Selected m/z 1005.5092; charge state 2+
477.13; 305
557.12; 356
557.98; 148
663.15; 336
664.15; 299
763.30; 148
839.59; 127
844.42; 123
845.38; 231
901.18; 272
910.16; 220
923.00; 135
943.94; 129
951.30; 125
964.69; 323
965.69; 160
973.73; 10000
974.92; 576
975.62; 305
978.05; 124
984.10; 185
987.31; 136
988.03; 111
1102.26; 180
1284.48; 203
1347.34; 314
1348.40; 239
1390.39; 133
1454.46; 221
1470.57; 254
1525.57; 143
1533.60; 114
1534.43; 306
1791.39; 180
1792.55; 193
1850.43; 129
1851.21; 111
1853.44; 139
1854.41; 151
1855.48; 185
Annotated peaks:
557.12 y5
901.18 y9
1347.34 y13
477.13 b2
663.15 b4
557.98 y5 isotope
1348.40 y13 isotope
Plausible peptides:
1. [TMTpro]-GDADVM[Oxidation]VTGGTEAPLTR (0.90)
Modified residues: a TMTpro tag on the N-terminus and oxidation on M6
Elemental formula: C77[13C]7H141N21[15N]2O31S
Explained intensity: 11%
Backbone bonds with an ion: 4 of 16
Order not shown by the fragments: G1-D2, A3-D4, V5-T8, G9-E12, A13-R17

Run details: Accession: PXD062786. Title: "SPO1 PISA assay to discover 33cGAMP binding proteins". Biological source: Bacillus phage SPO1. Infected lysate plus ligand (200 µM) heated 48–58 °C; soluble fraction reduced, alkylated, precipitated, trypsin/LysC digested, TMTpro 16-plex labelled, pooled, high-pH fractionated (6); Orbitrap Eclipse with FAIMS, 180-min nanoLC, SPS-MS3 quantification. Sample details: material: phage-infected cell lysate; extract: soluble protein after heat treatment (PISA); multiplexed conditions: buffer control, 3′3′-cGAMP 200 µM, 3′3′-cGG 200 µM; heat gradient 48–58 °C. The proteins were cleaved with trypsin. MS/MS on Orbitrap Eclipse, fragmentation by CID. Expect fragment mass errors of up to 0.5 m/z.